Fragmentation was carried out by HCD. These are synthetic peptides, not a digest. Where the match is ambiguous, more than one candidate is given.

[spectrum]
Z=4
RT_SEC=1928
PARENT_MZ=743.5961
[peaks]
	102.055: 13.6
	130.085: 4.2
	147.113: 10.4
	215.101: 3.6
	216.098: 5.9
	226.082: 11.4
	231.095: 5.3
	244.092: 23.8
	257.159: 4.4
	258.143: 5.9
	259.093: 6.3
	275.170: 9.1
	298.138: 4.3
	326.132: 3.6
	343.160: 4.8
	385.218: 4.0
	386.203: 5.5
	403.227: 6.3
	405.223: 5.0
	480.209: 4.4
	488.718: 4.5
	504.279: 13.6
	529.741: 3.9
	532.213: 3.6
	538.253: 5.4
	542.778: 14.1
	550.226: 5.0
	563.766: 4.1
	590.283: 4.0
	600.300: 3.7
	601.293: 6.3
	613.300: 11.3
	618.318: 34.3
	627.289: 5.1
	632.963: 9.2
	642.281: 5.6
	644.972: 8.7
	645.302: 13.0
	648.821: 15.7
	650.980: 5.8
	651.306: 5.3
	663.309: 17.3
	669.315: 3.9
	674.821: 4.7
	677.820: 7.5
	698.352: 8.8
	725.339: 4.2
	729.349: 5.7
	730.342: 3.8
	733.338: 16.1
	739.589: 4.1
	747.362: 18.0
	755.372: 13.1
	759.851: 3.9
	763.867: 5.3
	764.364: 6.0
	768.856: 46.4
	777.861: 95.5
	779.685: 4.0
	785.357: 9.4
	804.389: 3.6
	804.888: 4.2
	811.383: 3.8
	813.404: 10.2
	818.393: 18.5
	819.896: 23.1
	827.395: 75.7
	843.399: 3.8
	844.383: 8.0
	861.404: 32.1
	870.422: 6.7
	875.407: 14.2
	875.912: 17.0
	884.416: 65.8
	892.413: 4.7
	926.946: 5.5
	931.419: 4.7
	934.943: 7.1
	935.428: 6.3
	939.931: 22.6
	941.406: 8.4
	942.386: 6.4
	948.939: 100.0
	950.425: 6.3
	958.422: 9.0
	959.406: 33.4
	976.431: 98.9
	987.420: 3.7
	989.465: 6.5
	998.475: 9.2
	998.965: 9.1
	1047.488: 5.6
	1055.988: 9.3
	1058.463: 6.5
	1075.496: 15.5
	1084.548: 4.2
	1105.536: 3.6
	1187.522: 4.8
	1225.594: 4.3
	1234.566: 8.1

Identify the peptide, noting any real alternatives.
EEPGHIPTQHVEEAVNEVDNENTQQK
Assignment confidence: high, 99%

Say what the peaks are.
102.055 = a(1); 130.085 = y(1)-NH3; 147.113 = y(1); 215.101 = internal-VD; 216.098 = internal-NT; 226.082 = internal-NE-H2O; 231.095 = a(2); 244.092 = internal-NE; 257.159 = y(2)-H2O; 258.143 = y(2)-NH3; 259.093 = b(2); 275.170 = y(2); 343.160 = internal-VNE; 385.218 = y(3)-H2O; 386.203 = y(3)-NH3; 403.227 = y(3); 405.223 = internal-PGHI; 480.209 = y(8)-NH3++; 488.718 = y(8)++; 504.279 = y(4); 529.741 = y(9)-NH3++; 532.213 = b(5)-H2O; 538.253 = y(9)++; 550.226 = b(5); 563.766 = b(10)++; 601.293 = y(5)-NH3; 613.300 = b(11)++; 618.318 = y(5); 632.963 = b(17)+++; 645.302 = b(6)-H2O; 663.309 = b(6); 669.315 = b(12)-NH3++; 677.820 = b(12)++; 729.349 = y(6)-H2O; 730.342 = y(6)-NH3; 733.338 = b(13)-H2O++; 747.362 = y(6); 768.856 = b(14)-H2O++; 777.861 = b(14)++; 785.357 = b(21)+++; 818.393 = b(15)-H2O++; 827.395 = b(15)++; 843.399 = b(8)-H2O; 844.383 = y(7)-NH3; 861.404 = b(8); 875.407 = b(16)-H2O++; 875.912 = b(16)-NH3++; 884.416 = b(16)++; 939.931 = b(17)-H2O++; 948.939 = b(17)++; 958.422 = y(8)-H2O; 959.406 = y(8)-NH3; 976.431 = y(8); 989.465 = b(9); 998.475 = b(18)++; 1055.988 = b(19)++; 1058.463 = y(9)-NH3; 1075.496 = y(9); 1187.522 = y(10)-NH3; 1225.594 = b(11)

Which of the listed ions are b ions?
b2, b5, b6, b8, b9, b10, b11, b12, b14, b15, b16, b17, b18, b19 and b21.

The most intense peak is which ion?
The annotation at m/z 948.939 is b(17)++, which stands for the first 17 residues (EEPGHIPTQHVEEAVNE), charge 2+.

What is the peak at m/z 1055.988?
m/z 1055.988 = b(19)++; the first 19 residues (EEPGHIPTQHVEEAVNEVD), charge 2+.